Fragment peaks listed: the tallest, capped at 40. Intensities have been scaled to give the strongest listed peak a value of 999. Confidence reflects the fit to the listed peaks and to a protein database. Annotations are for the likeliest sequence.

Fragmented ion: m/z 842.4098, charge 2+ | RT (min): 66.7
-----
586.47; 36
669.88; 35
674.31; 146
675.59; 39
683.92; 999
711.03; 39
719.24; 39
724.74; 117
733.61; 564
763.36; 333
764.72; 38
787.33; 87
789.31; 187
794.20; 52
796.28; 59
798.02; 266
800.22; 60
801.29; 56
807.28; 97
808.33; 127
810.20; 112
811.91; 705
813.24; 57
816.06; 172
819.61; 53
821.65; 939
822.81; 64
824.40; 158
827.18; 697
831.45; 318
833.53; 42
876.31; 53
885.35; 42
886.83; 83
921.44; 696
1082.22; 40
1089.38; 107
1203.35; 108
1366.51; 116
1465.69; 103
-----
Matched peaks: 763.36 y7 | 876.31 y8 +L | 808.33 b6 | 921.44 b7 +L | 1089.38 b9 +PA | 1366.51 b11 +NY | 1465.69 b12 +V | 833.53 prec-H2O^2+
Ranked matches:
#1 [TMT6plex]-TGDTGM[Oxidation]LPANYVEA - fairly confident, 90%
Modified residues: a TMT 6/10/11-plex tag on the N-terminus and oxidation on M6
Theoretical neutral mass: 1682.8024 Da
Error: +1.5 ppm
Intensity explained: 20%
Cleavages seen: 5 of 13
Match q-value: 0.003
Species: Homo sapiens
Peptide ends: one end was not made by the enzyme
Residues whose order the peaks leave open: T1-M6, P8-A9, N10-Y11, E13-A14

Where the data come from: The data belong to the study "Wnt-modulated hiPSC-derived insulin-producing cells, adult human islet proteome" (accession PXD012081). Taxonomy: Homo sapiens. Conditions of this sample: run type: fraction series; material: hiPSC-derived pancreatic endocrine cells and adult pancreatic islets (mixed in TMT pool); extract: basic pH reversed-phase peptide fraction. The protein sample was treated with trypsin for digestion. The fragmentation method was CID, and the measurements were made on Orbitrap Fusion. Fragment m/z values are accurate only to about 0.5.